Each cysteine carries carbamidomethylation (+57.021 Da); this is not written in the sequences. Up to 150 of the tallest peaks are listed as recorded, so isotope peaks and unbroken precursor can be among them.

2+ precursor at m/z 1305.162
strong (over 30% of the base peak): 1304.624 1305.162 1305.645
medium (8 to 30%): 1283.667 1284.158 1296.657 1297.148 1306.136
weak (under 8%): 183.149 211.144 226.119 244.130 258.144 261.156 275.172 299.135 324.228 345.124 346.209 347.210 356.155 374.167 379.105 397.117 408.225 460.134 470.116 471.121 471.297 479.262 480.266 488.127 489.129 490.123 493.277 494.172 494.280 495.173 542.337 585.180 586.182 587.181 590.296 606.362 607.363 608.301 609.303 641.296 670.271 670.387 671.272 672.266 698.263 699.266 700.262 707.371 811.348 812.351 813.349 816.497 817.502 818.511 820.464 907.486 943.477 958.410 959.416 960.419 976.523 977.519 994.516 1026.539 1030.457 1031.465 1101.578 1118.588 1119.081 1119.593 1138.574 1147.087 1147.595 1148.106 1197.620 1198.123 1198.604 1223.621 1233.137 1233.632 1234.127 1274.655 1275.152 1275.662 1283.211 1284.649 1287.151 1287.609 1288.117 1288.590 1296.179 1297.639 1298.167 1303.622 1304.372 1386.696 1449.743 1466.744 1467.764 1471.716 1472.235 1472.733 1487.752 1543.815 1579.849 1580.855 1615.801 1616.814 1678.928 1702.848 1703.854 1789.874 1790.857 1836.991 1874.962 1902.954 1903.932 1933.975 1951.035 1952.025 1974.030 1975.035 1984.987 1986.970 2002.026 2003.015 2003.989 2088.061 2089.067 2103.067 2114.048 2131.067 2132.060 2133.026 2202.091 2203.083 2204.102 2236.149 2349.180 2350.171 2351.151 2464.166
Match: [Carbamyl]-TATGPSTGGGTVISRTQSSLVEAFNK, probability 99%
PTMs: carbamylation on the N-terminus; Molecular formula: C109H181N33O41; Calculated mass: 2608.3093 Da; Intensity explained: 31%; Backbone bonds with an ion: 20 of 25; Organism: Homo sapiens; Order not fixed by the main ion series: P5-S6, G10-T11, S14-R15, N25-K26
Matched peaks: 261.156 -> y2, 408.225 -> y3, 479.262 -> y4, 608.301 -> y5, 707.371 -> y6, 820.464 -> y7, 907.486 -> y8, 994.516 -> y9, 1223.621 -> y11, 1466.744 -> y13, 1579.849 -> y14, 1678.928 -> y15, 1836.991 -> y17, 1951.035 -> y19, 1026.539 -> y20^2, 2236.149 -> y22, 1118.588 -> y22^2, 1147.087 -> y23^2, 1197.620 -> y24^2, 1233.137 -> y25^2, 374.167 -> b4, 1386.696 -> b15, 1487.752 -> b16, 1615.801 -> b17, 1702.848 -> b18, 1789.874 -> b19, 1902.954 -> b20, 2002.026 -> b21, 2131.067 -> b22, 2202.091 -> b23, 2349.180 -> b24, 244.130 -> y2-NH3, 590.296 -> y5-H2O, 976.523 -> y9-H2O, 1449.743 -> y13-NH3, 1933.975 -> y19-NH3, 1138.574 -> y23-NH3^2, 299.135 -> b3-H2O, 356.155 -> b4-H2O, 641.296 -> b7-H2O, 812.351 -> b10-H2O, 943.477 -> b20-NH3^2, 1984.987 -> b21-NH3, 2114.048 -> b22-NH3, 1874.962 -> a20, 1974.030 -> a21, 2103.067 -> a22, 1296.179 -> parent-H2O^2, 1296.657 -> parent-NH3^2, 1305.162 -> parent^2, 258.144 -> int(GTV), 480.266 -> y4 M+1, 609.303 -> y5 M+1, 813.349 -> b10-H2O M+1, 1119.081 -> y22^2 M+1, 1119.593 -> y22^2 M+2, 1147.595 -> y23^2 M+1, 1148.106 -> y23^2 M+2, 1198.123 -> y24^2 M+1, 1233.632 -> y25^2 M+1, 1234.127 -> y25^2 M+2, 1297.148 -> parent-NH3^2 M+1, 1297.639 -> parent-NH3^2 M+2, 1580.855 -> y14 M+1, 1616.814 -> b17 M+1, 1703.854 -> b18 M+1, 1952.025 -> y19 M+1, 1975.035 -> a21 M+1, 2003.015 -> b21 M+1, 2132.060 -> b22 M+1, 2203.083 -> b23 M+1, 2204.102 -> b23 M+2, 2350.171 -> b24 M+1

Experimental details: The sample originates from Homo sapiens. Recorded for this sample: strain: U2OS; treatment: hydroxyurea; time: 24 h; extract: His10-SUMO-2 conjugate purification (denaturing). Digestion protease: trypsin. Fragmentation: HCD.